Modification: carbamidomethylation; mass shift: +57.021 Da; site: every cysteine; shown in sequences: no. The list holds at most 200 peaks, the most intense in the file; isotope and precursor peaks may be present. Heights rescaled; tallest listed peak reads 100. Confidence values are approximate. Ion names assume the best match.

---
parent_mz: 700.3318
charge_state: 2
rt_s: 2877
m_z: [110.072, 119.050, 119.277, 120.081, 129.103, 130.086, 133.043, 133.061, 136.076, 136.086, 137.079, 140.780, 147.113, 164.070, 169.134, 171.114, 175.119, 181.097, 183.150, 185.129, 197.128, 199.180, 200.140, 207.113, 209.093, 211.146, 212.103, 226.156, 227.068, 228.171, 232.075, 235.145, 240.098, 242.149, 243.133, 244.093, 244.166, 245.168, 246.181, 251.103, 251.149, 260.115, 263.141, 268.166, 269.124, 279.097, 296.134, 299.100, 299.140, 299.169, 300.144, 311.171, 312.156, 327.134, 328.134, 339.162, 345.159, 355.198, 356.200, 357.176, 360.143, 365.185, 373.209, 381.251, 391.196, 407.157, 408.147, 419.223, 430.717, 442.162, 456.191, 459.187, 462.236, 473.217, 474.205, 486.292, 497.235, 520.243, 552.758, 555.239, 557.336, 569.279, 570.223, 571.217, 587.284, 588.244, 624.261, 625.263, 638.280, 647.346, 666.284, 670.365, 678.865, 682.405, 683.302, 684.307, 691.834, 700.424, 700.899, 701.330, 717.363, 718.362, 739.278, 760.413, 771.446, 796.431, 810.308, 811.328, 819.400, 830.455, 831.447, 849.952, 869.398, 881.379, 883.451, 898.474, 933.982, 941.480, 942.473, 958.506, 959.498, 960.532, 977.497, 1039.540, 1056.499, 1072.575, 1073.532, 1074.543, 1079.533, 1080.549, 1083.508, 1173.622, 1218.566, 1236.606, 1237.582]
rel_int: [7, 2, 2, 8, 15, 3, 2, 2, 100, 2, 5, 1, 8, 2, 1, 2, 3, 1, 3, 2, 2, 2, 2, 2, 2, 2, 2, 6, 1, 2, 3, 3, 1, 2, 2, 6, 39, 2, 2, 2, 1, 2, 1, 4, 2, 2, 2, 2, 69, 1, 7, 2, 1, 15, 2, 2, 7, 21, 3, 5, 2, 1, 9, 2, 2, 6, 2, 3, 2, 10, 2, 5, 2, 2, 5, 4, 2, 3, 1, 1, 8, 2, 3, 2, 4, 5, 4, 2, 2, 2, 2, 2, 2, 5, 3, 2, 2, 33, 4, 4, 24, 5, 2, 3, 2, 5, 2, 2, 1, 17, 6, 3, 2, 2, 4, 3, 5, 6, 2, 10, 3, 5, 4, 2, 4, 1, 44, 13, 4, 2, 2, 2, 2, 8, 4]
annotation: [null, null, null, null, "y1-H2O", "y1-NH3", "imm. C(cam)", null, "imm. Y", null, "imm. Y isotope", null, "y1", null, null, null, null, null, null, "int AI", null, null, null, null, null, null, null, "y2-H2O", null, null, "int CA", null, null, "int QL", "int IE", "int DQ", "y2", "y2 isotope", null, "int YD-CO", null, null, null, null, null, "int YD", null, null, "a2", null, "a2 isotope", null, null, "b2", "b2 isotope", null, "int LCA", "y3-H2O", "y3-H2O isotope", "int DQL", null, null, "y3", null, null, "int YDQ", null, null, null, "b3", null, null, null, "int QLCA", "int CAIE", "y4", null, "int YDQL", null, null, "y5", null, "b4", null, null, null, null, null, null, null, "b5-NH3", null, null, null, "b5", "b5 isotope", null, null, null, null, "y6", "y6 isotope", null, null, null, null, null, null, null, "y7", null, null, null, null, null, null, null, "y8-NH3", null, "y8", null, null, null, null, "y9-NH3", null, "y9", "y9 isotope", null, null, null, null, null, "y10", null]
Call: YYDQLCAIEPK
Estimated confidence: 99%
Modifications: only the fixed ones; Formula: C63H94N14O20S; Monoisotopic mass: 1398.6490 Da; Explained intensity: 67%; Backbone bonds with an ion: 10 of 10; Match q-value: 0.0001; Residues whose order the peaks leave open: none

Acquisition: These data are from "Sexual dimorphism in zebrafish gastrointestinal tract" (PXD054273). The sample comes from Danio rerio. Sample conditions: material: gastrointestinal tract. Proteolysis was carried out with trypsin. The spectra come from Q Exactive HF, and fragmentation was by HCD.